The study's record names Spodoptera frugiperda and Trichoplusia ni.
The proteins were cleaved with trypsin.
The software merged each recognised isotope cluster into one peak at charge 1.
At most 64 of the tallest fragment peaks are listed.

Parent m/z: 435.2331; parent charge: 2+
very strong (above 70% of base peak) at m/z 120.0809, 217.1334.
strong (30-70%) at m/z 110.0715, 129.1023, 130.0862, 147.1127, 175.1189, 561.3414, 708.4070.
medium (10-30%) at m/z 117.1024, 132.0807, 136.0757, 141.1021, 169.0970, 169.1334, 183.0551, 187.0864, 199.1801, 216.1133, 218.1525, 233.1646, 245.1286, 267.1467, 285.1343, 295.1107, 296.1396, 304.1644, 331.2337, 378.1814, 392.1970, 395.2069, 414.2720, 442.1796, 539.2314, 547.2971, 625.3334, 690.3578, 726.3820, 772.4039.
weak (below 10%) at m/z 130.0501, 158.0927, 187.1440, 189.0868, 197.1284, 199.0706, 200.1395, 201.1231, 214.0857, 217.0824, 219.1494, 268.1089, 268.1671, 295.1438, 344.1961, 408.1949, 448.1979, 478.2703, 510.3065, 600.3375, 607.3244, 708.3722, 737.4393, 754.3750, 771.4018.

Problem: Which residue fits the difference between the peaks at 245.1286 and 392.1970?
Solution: The separation is 147.0684, consistent with phenylalanine (F) at residue mass 147.0684.

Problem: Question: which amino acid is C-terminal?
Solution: Lysine, written K.

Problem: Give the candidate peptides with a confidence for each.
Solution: {"PFFM[+15.9949]LAK": 0.99}

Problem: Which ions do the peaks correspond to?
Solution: 120.0809 Imm-F; 129.1023 y1-H2O; 130.0862 y1-NH3; 147.1127 y1; 200.1395 y2-H2O; 201.1231 y2-NH3; 217.1334 a2; 218.1525 y2; 245.1286 b2; 331.2337 y3; 392.1970 b3; 408.1949 internal FM[+15.9949]L; 414.2720 y4-CH4SO; 442.1796 internal FFM[+15.9949]; 478.2703 y4; 539.2314 b4; 561.3414 y5-CH4SO; 625.3334 y5; 708.4070 y6-CH4SO; 772.4039 y6

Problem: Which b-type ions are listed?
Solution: b2, b3 and b4.

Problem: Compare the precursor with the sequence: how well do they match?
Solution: Compared with the calculated m/z (435.2331), the error amounts to -0.1 ppm.

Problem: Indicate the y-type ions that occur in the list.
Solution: y1, y2, y3, y4, y5 and y6.